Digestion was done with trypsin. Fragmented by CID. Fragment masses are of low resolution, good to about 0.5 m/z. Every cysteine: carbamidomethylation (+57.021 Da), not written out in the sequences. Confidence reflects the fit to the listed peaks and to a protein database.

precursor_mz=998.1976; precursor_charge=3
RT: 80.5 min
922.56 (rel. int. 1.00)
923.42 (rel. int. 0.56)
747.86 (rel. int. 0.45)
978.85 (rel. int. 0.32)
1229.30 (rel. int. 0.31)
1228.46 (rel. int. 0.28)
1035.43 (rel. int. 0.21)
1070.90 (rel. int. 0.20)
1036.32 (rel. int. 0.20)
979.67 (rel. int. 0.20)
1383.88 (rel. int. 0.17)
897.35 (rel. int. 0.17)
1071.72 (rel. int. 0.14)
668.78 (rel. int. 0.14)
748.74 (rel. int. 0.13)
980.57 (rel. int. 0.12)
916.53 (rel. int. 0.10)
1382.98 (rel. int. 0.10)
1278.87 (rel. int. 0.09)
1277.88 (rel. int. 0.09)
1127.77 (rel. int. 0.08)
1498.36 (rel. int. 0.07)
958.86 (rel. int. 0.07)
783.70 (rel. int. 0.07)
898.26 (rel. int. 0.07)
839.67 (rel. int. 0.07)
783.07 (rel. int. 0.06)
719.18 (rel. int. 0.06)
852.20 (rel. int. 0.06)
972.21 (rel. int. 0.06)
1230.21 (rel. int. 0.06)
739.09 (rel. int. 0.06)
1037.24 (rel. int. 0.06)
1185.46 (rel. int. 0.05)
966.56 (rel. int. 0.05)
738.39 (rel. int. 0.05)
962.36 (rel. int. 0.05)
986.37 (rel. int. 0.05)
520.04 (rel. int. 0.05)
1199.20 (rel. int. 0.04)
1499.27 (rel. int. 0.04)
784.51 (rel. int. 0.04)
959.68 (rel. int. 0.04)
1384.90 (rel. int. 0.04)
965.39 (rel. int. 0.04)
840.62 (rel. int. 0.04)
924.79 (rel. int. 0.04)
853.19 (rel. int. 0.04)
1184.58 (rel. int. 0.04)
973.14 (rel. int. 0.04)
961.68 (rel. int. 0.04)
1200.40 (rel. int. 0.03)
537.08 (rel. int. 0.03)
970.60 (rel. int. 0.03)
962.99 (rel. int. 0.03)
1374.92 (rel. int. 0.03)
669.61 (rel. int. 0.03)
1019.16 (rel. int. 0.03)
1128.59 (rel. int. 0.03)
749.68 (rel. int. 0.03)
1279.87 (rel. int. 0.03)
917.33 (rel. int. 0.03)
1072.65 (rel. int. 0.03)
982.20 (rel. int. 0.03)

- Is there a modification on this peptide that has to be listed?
  No modification to report.

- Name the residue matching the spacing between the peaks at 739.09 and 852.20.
  The match is leucine or isoleucine (L/I): gap 113.11, residue mass 113.08.

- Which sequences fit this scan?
  LNPLVSDLALYDIAGTPGVAADVSHINTR, confident

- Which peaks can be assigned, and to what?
  537.08 = b5 | 668.78 = y13++ | 719.18 = y14++ | 739.09 = b7 | 747.86 = y15++ | 839.67 = y17++ | 852.20 = b8 | 853.19 = b8 isotope | 897.35 = y18++ | 916.53 = y27-H2O+++ | 922.56 = y27+++ | 978.85 = y19++ | 1035.43 = y20++ | 1070.90 = y21++ | 1228.46 = y24++ | 1277.88 = y25++ | 1382.98 = y27++

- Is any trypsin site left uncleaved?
  It has none.

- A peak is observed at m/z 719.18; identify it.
  m/z 719.18 = y14++; the last 14 residues (TPGVAADVSHINTR), charge 2+.